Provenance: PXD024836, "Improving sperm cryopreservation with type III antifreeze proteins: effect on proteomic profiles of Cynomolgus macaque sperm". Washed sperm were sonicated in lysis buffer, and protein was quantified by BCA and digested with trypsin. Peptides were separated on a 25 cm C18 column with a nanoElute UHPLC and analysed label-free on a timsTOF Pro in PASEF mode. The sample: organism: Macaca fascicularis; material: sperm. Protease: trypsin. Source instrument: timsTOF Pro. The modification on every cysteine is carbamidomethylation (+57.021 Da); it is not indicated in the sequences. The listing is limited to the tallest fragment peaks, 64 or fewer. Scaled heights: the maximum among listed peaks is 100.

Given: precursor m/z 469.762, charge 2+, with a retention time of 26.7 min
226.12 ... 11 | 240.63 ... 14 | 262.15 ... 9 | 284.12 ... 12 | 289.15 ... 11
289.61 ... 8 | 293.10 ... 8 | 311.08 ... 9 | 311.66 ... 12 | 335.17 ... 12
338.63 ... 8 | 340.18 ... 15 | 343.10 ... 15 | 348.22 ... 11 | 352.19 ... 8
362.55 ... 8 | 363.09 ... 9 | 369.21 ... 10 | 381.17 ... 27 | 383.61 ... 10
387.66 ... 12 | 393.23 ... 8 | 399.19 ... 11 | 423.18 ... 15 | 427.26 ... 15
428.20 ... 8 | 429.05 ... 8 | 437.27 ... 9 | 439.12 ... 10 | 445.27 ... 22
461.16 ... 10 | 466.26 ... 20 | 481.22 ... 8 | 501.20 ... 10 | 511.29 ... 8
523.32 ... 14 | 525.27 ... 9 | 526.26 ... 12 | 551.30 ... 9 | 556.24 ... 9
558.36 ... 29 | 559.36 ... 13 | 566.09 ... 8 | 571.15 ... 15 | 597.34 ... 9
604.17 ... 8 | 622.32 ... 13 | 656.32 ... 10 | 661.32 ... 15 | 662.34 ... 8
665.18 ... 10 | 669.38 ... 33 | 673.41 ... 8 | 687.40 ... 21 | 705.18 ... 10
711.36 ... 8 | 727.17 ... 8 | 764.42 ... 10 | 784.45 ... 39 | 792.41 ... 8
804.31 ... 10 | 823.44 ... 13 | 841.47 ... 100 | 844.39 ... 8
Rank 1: PGPELQGIK
Conf.: 99%
Could also be: nothing close
Modified residues: none
Elemental formula: C42H71N11O13
Theoretical neutral mass: 937.5233 Da
Share of listed intensity explained: 40%
Bond coverage: 7 of 8
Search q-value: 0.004
Residues whose order the peaks leave open: G7-I8
Matched peaks:
284.12 → int. GPE
340.18 → int. PEL
381.17 → b(4)
445.27 → y(4)
525.27 → int. PELQG
558.36 → y(5)
622.32 → b(6)
661.32 → b(7)-H2O
669.38 → y(6)-H2O
687.40 → y(6)
784.45 → y(7)
792.41 → b(8)
841.47 → y(8)